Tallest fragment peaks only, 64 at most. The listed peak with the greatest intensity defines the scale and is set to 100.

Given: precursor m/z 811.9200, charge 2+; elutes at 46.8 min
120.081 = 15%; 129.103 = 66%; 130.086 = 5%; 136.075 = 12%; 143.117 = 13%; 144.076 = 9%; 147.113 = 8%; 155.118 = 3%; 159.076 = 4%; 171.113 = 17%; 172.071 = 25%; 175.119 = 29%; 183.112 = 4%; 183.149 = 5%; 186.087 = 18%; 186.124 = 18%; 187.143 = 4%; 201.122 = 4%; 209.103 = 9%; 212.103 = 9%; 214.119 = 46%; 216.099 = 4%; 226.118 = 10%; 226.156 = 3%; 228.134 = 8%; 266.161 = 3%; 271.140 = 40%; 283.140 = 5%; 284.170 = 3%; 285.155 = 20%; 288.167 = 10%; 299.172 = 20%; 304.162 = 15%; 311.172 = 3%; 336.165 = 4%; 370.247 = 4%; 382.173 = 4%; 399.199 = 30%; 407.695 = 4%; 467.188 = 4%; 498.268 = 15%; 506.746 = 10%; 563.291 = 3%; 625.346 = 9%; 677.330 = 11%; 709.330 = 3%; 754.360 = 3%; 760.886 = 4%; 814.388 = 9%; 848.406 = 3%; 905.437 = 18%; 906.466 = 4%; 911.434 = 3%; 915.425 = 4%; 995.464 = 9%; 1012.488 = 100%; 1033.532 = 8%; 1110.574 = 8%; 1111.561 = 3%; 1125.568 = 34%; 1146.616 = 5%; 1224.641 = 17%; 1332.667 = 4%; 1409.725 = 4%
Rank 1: [Carbamyl]-GIGQVLPTHLMEER, confident
PTMs: carbamylation on the N-terminus | Precursor mass error: +0.5 ppm | Explained intensity: 61% | Taxon: Homo sapiens
Peaks accounted for: y(8) = 1012.488 | b(2) = 214.119 | b(3) = 271.140 | y(9) = 1125.568 | b(4) = 399.199 | y(1) = 175.119 | internal IGQ = 299.172 | internal GQV = 285.155 | internal GQ = 186.087 | a(2) = 186.124 | y(10) = 1224.641 | internal IG = 171.113 | y(2) = 304.162 | b(5) = 498.268 | internal IG-CO = 143.117 | y(5) = 677.330 | y(8)²⁺ = 506.746 | y(6) = 814.388 | y(8)-NH3 = 995.464 | internal QV = 228.134 | b(4)-NH3 = 382.173 | internal PTH = 336.165 | y(12) = 1409.725 | y(9)²⁺ = 563.291 | internal PTHLME = 709.330

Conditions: The specimen is from Homo sapiens. The protein sample was treated with trypsin for digestion. MS/MS fragmentation: HCD.